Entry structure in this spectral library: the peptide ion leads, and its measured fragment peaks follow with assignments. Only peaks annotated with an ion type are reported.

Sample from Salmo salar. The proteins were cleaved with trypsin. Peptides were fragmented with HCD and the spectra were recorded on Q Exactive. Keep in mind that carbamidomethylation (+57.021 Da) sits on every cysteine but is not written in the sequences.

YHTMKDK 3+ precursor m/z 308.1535
picco 110.072: 43 immonium H
picco 129.103: 65 y1-H2O
picco 130.087: 26 y1-NH3
picco 136.076: 100 immonium Y
picco 147.113: 20 y1
picco 244.129: 5 y2-H2O
picco 245.113: 5 y2-NH3
picco 253.799: 5 y6 3+
picco 262.140: 17 y2
picco 273.135: 4 a2
picco 301.130: 22 b2
picco 302.478: 9 p-NH3 3+
picco 311.665: 3 y5 2+
picco 371.191: 13 y6-H2O 2+
picco 373.210: 5 y3-NH3
picco 380.195: 13 y6 2+
picco 384.165: 3 b3-H2O
picco 388.673: 4 b6 2+
picco 390.236: 8 y3
picco 402.178: 13 b3
picco 521.272: 5 y4
picco 622.326: 3 y5
Estimated probability: 99%

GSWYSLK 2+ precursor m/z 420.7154
picco 101.107: 1 immonium K
picco 117.066: 29 a2
picco 127.050: 3 b2-H2O
picco 129.102: 24 y1-H2O
picco 130.086: 21 y1-NH3
picco 136.075: 7 immonium Y
picco 145.060: 21 b2
picco 147.112: 39 y1
picco 159.091: 100 immonium W
picco 173.128: 6 SL-CO internal
picco 201.123: 3 SL internal
picco 223.107: 2 YS-CO internal
picco 233.091: 3 YS-H2O internal
picco 242.186: 5 y2-H2O
picco 246.123: 13 SW-CO internal
picco 251.102: 6 YS internal
picco 256.107: 2 SW-H2O internal
picco 260.196: 21 y2
picco 274.118: 7 SW internal
picco 313.128: 8 b3-H2O
picco 322.154: 10 WY-CO internal
picco 329.216: 2 y3-H2O
picco 340.175: 32 y5-NH3 2+
picco 347.228: 34 y3
picco 348.688: 1 y5 2+
picco 350.148: 6 WY internal
picco 411.709: 3 p-H2O 2+
picco 437.179: 8 SWY internal
picco 492.280: 7 y4-H2O
picco 510.290: 54 y4
picco 679.346: 2 y5-NH3
picco 696.368: 18 y5
Estimated probability: 99%

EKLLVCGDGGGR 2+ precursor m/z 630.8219
picco 133.043: 3 immonium C(cam)
picco 158.093: 5 y1-NH3
picco 175.119: 10 y1
picco 185.165: 4 LV-CO internal
picco 199.180: 13 LL-CO internal
picco 213.159: 3 LV internal
picco 215.113: 3 y2-NH3
picco 227.175: 17 LL internal
picco 240.134: 100 b2-H2O
picco 241.117: 3 b2-NH3
picco 258.145: 36 b2
picco 326.245: 3 LLV internal
picco 329.154: 4 y4-NH3
picco 333.088: 4 CGD internal
picco 339.635: 3 y7 2+
picco 343.234: 3 a3
picco 346.183: 70 y4
picco 353.218: 42 b3-H2O
picco 355.268: 5 KLL internal
picco 371.229: 58 b3
picco 389.167: 3 y8 2+
picco 454.339: 4 KLLV internal
picco 456.316: 5 a4
picco 461.211: 5 y5
picco 466.303: 15 b4-H2O
picco 484.313: 13 b4
picco 501.204: 3 y6-NH3
picco 518.232: 25 y6
picco 565.371: 5 b5-H2O
picco 566.300: 9 y11 2+
picco 583.377: 5 b5
picco 621.815: 9 p-H2O 2+
picco 661.237: 5 y7-NH3
picco 678.262: 98 y7
picco 777.331: 93 y8
picco 890.414: 79 y9
picco 1003.497: 52 y10
Estimated probability: 99%